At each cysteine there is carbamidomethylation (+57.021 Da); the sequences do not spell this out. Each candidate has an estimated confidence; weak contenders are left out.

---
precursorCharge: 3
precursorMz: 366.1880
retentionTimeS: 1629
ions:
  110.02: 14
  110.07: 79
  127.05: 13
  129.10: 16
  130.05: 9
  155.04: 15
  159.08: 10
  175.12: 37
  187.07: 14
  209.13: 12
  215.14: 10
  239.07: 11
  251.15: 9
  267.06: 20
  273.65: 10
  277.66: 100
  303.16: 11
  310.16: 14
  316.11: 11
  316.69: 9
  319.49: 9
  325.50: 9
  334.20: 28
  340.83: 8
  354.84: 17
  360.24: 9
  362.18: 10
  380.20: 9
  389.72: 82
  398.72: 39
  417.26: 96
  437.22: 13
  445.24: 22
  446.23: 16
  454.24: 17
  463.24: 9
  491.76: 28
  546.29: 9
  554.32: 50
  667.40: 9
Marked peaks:
* 175.12 = y(1) +R
* 360.24 = y(3) +GK
* 417.26 = y(4) +G
* 209.13 = y(4)++
* 554.32 = y(5) +H
* 277.66 = y(5)++
* 667.40 = y(6) +L
* 334.20 = y(6)++
* 398.72 = y(7)++ +E
* 463.24 = y(8)++ +E
* 491.76 = y(9)++ +G
* 389.72 = y(7)-H2O++
* 454.24 = y(8)-H2O++
* 155.04 = b(2)-NH3
* 159.08 = internal-GE-CO
* 187.07 = internal-GE
* 251.15 = internal-LH
* 316.11 = internal-GEE
* 110.07 = imm(H)
Assignment: NGEELHGGKR (confidence 0.99)
PTMs: none; Chemical formula: C44H73N17O16; Monoisotopic mass: 1095.5421 Da; Share of listed intensity explained: 72%; Species: Mus musculus; Observed mass: 1095.542 Da

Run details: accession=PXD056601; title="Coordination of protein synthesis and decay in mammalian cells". The sample analysed here came from Mus musculus. Protein digestion was performed with trypsin. Fragmentation was carried out by HCD, with Orbitrap Exploris 480 as the instrument.